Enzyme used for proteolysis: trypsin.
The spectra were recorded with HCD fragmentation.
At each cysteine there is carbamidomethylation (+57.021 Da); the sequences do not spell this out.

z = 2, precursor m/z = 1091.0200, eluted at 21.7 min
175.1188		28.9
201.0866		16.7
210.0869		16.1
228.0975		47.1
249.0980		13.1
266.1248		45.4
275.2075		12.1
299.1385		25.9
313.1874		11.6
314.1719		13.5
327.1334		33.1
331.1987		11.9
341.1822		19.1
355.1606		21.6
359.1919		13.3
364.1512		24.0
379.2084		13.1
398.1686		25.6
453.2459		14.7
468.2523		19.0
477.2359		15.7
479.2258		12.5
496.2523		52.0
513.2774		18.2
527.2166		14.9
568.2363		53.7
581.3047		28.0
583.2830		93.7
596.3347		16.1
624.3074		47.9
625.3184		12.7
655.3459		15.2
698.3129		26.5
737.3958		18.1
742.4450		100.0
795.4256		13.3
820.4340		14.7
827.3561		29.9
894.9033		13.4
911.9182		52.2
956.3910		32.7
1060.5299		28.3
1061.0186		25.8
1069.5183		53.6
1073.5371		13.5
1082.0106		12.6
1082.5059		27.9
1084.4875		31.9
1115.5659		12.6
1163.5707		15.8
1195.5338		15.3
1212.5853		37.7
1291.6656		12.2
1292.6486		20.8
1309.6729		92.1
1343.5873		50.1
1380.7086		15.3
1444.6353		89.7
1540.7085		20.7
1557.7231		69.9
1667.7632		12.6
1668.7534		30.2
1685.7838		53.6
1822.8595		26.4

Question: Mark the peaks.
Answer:
175.1188: y1
583.2830: y5
698.3129: y6
827.3561: y7
956.3910: y8
1084.4875: y9
1343.5873: y11
1444.6353: y12
1557.7231: y13
1685.7838: y14
1822.8595: y15
911.9182: y15(2+)
359.1919: b3
496.2523: b4
624.3074: b5
737.3958: b6
1195.5338: y10-NH3
1540.7085: y13-NH3
1667.7632: y14-H2O
1668.7534: y14-NH3
228.0975: b2-H2O
341.1822: b3-H2O
820.4340: b7-H2O
331.1987: a3
1082.0106: precursor-H2O(2+)
1082.5059: precursor-NH3(2+)
266.1248: internal HQ
379.2084: internal IHQ

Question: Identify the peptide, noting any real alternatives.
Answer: [Carbamyl]-TTIHQLTMQKEEDTSGYR - 0.99

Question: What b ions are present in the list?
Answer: b3, b4, b5 and b6.

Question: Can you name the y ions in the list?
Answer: y1, y5, y6, y7, y8, y9, y11, y12, y13, y14 and y15.